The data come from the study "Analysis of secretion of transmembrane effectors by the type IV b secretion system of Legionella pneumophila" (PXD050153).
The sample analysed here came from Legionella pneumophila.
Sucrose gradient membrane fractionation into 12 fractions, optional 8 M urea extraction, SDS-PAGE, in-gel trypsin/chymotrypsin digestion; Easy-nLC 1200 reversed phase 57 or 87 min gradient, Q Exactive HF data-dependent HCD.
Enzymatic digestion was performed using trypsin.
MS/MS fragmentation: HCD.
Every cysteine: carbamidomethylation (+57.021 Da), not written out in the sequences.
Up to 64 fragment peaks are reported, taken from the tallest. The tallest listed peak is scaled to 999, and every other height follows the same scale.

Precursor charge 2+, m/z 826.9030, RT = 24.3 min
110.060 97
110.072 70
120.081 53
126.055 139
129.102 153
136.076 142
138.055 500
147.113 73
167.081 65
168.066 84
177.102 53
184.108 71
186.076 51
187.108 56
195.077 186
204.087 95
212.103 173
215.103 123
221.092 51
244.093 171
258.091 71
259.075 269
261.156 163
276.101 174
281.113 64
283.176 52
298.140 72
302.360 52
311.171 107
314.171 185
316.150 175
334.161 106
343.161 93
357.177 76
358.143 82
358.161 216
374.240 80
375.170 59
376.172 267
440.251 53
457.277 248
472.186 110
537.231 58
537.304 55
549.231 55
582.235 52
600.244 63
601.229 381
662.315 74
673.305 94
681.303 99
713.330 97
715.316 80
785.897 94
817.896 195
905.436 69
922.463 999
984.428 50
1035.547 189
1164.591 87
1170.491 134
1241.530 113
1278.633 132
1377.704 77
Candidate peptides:
#1 QM(ox)VNELPSSNYLNK	99%
Elemental formula: C70H113N19O25S
Explained intensity: 53%
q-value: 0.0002
Neutral mass: 1651.791 Da
Termini: one end was not made by the enzyme
Order not fixed by the main ion series: Q1-M2, P7-N10
Labelled peaks:
147.113  y1
261.156  y2
374.240  y3
537.304  y4
922.463  y8
1035.547  y9
1164.591  y10
1278.633  y11
1377.704  y12
276.101  b2
375.170  b3
129.102  y1-H2O
905.436  y8-NH3
212.103  b2-CH4SO
258.091  b2-H2O
259.075  b2-NH3
311.171  b3-CH4SO
358.143  b3-NH3
472.186  b4-NH3
600.244  b5-H2O
601.229  b5-NH3
713.330  b6-H2O
817.896  precursor-H2O++
244.093  int(NE)
343.161  int(VNE)
357.177  int(NEL)
549.231  int(PSSNY)
662.315  int(PSSNYL)
136.076  immonium Y